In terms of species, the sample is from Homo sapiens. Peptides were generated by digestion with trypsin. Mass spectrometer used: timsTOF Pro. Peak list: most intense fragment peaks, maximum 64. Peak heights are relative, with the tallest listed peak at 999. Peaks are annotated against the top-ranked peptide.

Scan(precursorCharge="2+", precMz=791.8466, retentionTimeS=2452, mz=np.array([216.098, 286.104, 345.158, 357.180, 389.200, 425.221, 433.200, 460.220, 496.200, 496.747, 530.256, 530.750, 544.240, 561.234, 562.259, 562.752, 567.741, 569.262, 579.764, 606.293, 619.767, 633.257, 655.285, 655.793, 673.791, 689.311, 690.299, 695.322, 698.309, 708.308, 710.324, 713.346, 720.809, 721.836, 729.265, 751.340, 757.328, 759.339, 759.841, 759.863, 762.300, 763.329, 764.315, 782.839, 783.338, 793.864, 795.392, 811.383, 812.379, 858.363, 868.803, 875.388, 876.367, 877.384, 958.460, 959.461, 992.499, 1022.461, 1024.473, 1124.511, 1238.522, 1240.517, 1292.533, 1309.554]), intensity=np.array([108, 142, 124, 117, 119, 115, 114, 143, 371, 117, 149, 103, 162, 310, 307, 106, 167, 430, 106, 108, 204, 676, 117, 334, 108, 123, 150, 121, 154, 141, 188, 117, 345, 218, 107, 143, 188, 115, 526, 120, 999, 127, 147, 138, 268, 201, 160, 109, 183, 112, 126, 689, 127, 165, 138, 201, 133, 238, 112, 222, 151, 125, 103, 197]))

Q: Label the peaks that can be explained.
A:
- 345.158: b4
- 496.200: y3
- 530.256: y8-CH4SO++
- 544.240: b10++
- 561.234: b6
- 562.259: y8++
- 569.262: y4-CH4SO
- 619.767: y9++
- 633.257: y4
- 655.285: y10++
- 690.299: b7-H2O
- 708.308: b7
- 720.809: y11++
- 759.841: prec-CH4SO++
- 762.300: y5
- 782.839: prec-H2O++
- 783.338: prec-NH3++
- 811.383: y6-CH4SO
- 858.363: y6-NH3
- 875.388: y6
- 958.460: y7-CH4SO
- 1022.461: y7
- 1238.522: y9
- 1292.533: y10-NH3
- 1309.554: y10

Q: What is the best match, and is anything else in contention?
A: AAMADTFLEHM[Oxidation]C[Propionamide]R (0.99)

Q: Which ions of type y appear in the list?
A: y3, y4, y5, y6, y7, y8, y9, y10 and y11.

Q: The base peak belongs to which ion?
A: The ion y5 accounts for m/z 762.300: the last 5 residues (EHMCR), charge 1+.